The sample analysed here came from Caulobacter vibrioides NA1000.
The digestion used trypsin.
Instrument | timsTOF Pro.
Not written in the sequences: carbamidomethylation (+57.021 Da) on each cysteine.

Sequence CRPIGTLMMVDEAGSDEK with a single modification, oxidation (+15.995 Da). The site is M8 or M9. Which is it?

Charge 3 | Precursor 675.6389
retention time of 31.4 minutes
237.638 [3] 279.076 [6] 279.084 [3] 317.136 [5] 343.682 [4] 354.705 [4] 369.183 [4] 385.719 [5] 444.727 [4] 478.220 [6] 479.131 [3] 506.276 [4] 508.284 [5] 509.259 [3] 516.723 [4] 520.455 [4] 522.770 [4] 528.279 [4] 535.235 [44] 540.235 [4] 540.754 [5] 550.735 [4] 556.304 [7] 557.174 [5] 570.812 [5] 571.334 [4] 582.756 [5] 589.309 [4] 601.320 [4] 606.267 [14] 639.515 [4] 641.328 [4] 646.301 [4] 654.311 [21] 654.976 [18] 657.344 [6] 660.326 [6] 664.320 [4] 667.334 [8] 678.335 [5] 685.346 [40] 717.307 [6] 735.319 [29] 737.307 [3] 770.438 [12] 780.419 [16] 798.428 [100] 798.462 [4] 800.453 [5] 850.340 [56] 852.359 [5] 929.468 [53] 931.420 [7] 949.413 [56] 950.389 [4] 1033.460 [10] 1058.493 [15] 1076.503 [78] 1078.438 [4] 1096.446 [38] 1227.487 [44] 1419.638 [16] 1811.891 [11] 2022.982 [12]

So it is M9: CRPIGTLMM(ox)VDEAGSDEK. Evidence: b(8) at 929.468 and y(10) at 1096.446. Fits M9. Does not fit M8.

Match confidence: 0.99
What each peak is: 279.084 MM(ox) internal, 317.136 b(2), 478.220 y(4), 509.259 b(4)-H2O, 535.235 y(5), 606.267 y(6), 654.311 p-CH4SO+++, 667.334 b(6)-H2O, 685.346 b(6), 717.307 y(7)-H2O, 735.319 y(7), 770.438 a(7), 780.419 b(7)-H2O, 798.428 b(7), 850.340 y(8), 929.468 b(8), 949.413 y(9), 1058.493 b(9)-H2O, 1076.503 b(9), 1078.438 y(10)-H2O, 1096.446 y(10), 1227.487 y(11), 1419.638 b(12)